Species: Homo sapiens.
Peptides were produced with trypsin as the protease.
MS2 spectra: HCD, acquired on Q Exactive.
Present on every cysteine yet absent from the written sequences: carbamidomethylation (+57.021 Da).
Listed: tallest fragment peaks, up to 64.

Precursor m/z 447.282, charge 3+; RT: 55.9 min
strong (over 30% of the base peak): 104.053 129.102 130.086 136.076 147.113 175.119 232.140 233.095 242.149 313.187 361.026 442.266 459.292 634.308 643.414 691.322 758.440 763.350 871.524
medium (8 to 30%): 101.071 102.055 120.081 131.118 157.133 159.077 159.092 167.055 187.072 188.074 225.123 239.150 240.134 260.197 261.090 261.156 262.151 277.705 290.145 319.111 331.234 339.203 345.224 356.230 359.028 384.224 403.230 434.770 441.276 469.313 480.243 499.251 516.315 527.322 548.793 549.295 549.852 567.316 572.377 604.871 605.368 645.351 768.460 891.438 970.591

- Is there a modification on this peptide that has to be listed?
  None to report.

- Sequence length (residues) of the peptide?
  12 amino acid residues.

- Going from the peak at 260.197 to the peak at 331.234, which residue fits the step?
  For a gap of 71.037, the match is alanine (A), with residue mass 71.037.

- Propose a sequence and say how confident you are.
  {"LQKVLDALQAIK": "99%"}

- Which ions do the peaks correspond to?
  y1 (147.113), y2 (260.197), y3 (331.234), y4 (459.292), y5 (572.377), y6 (643.414), y7 (758.440), y8 (871.524), y9 (970.591), y10++ (549.852), b2 (242.149), b4 (469.313), b7 (768.460), b8++ (441.276), y1-H2O (129.102), y1-NH3 (130.086), y4-NH3 (442.266), y11-H2O++ (604.871), y11-NH3++ (605.368), b2-NH3 (225.123), int. ALQ (313.187), int. QKV (356.230), int. ALQA (384.224), imm Q (101.071)

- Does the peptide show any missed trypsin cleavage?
  Yes, 1; the enzyme did not cut after K3.

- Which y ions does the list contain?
  y1, y2, y3, y4, y5, y6, y7, y8, y9 and y10.

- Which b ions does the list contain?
  b2, b4, b7 and b8.